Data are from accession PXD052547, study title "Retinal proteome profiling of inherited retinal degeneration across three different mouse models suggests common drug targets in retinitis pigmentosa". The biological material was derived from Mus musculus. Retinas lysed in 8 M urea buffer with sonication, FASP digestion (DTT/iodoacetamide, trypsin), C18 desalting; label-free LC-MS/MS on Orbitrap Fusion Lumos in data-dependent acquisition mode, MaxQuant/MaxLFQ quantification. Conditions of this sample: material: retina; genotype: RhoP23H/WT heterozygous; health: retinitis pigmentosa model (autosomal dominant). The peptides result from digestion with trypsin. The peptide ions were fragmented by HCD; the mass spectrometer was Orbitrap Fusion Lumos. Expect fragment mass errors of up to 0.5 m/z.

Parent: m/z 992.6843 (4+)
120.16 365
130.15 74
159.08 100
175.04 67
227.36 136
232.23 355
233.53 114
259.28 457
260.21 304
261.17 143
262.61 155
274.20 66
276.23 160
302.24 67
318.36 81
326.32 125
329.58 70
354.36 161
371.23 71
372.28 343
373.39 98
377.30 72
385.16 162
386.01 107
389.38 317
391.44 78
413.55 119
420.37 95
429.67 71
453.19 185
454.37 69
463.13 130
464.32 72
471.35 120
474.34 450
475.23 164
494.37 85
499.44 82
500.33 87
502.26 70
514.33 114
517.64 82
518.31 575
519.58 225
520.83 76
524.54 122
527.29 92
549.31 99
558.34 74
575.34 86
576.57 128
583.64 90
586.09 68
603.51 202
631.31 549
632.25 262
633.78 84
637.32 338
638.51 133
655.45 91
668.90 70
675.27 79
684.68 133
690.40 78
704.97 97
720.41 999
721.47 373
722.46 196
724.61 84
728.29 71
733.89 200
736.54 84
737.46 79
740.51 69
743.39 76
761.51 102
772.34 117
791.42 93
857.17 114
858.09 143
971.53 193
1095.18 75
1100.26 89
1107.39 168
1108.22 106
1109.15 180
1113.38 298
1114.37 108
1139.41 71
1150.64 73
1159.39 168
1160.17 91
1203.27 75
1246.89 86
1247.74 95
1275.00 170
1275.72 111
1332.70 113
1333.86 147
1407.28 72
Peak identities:
175.04 y1 +R
453.19 y3 +MF
227.36 y3++
524.54 y4 +A
720.41 y6 +PV
690.40 y11++
791.42 y13++ +N(deam)S
971.53 y17++
1109.15 y19++ +FQ
1203.27 y21++ +ST
1246.89 y22++ +S
1275.00 y23++ +G
1332.70 y24++ +D
389.38 b3 +C(cam)VE
518.31 b4 +E
631.31 b5 +L
728.29 b6 +P
1247.74 y10-NH3
371.23 b3-H2O
500.33 b4-H2O
1139.41 b9-H2O
232.23 a2
733.89 y12++ or y19-H2O+++
120.16 Imm-F
159.08 Imm-W
454.37 y3 M+1
632.25 b5 M+1
721.47 y6 M+1
Assignment: C(cam)VEELPEWNFDGSSTFQSEGSN(deam)SDMYLHPVAMFR, 0.85; none of these, 0.15
PTMs: carbamidomethylation on C1 and deamidation on N22
Monoisotopic mass: 3966.6811 Da
Organism: Mus musculus
Residues whose order the peaks leave open: C1-E3, E7-F10, S14-T15, F16-Q17, S18-S21, N22-S23, D24-H28, P29-V30, M32-F33